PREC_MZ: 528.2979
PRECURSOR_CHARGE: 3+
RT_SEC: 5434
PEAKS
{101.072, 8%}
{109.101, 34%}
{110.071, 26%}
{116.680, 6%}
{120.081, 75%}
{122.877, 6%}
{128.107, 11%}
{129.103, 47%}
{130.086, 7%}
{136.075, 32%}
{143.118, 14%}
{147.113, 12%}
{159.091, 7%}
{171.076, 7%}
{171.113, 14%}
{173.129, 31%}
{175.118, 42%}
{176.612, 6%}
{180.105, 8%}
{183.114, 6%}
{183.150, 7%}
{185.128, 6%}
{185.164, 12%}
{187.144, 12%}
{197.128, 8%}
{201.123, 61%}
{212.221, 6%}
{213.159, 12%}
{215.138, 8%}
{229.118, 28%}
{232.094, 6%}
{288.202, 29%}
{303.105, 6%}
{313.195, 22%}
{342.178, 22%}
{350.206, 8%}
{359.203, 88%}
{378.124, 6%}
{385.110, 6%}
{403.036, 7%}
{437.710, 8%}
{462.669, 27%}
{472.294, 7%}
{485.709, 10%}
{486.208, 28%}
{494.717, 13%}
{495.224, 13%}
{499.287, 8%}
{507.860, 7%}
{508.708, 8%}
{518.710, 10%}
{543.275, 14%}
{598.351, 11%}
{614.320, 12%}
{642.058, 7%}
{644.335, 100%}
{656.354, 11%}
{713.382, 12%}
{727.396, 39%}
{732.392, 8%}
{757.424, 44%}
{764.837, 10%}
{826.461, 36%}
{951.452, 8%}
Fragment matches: {"y6": 644.34, "y3": 359.20, "a2": 201.12, "y7": 757.42, "y1": 175.12, "b7": 727.40, "b8": 826.46, "b2": 229.12, "y3-NH3": 342.18, "int(AV)": 171.11, "int(AV-CO)": 143.12, "b5": 543.28, "int(VL-CO)": 185.16, "int(VL)": 213.16, "b6": 656.35, "y3²⁺": 180.11, "int(AI)": 185.13}
Peptide call: LDKDAIAVLDGIPSR
Match probability: 0.99
Formula: C69H119N19O23; Error: -0.5 ppm; Share of listed intensity explained: 46%; Backbone bonds with an ion: 8 of 14; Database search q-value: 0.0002; Protein match: Anaphase-promoting complex subunit 7 (Anapc7, Q9WVM3); Location: 117-131; Observed mass: 1581.872 Da; Order not shown by the fragments: L1-D2, K3-A5, D10-I12, P13-S14

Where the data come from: The specimen is from Mus musculus. Conditions of this sample: strain: E14 embryonic stem cells; material: nuclear extract; genotype: endogenous N-terminal FLAG-HA-tagged Kat6b; treatment: FLAG affinity purification, bait KAT6B; extract: anti-FLAG pull-down eluate, in-gel trypsin digest. The peptides come from proteins digested with trypsin. For these measurements the instrument was Orbitrap Fusion Lumos and fragmentation was done by HCD.